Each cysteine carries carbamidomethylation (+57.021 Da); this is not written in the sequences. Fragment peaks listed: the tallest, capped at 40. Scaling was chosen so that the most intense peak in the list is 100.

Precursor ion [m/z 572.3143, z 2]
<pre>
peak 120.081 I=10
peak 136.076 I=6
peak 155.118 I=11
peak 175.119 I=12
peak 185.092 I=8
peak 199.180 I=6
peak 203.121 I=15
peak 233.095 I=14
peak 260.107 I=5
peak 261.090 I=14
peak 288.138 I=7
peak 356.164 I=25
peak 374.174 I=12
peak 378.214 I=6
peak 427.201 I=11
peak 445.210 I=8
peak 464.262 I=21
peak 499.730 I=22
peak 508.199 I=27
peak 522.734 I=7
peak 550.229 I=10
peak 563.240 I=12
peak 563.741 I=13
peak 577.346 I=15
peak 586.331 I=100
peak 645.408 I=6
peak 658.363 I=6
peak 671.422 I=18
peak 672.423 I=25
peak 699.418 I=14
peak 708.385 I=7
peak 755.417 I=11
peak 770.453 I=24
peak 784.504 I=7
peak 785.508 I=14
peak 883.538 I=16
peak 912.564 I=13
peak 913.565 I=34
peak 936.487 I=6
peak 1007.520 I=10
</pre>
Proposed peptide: EMLAIPGLGSR
Confidence: 99%
PTMs: none | Mass error: +2.0 ppm | Backbone bonds with an ion: 5 of 10 | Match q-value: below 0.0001
Fragment annotation: 586.331 -> y6, 356.164 -> b3-H2O, 770.453 -> y8, 883.538 -> y9, 699.418 -> y7, 261.090 -> b2, 233.095 -> a2, 175.119 -> y1, 374.174 -> b3, 427.201 -> b4-H2O, 445.210 -> b4
Probably co-isolated: VMGALGAALLAR/2 at m/z 571.84, with 288.138 -> b3, 671.422 -> y7, 784.504 -> y8, 912.564 -> y10

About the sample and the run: Sample: Moorella thermoacetica ATCC 39073. Sample conditions: strain: ATCC 39073. The sample was digested using trypsin. Fragmentation was carried out by HCD, with Orbitrap Fusion Lumos as the instrument.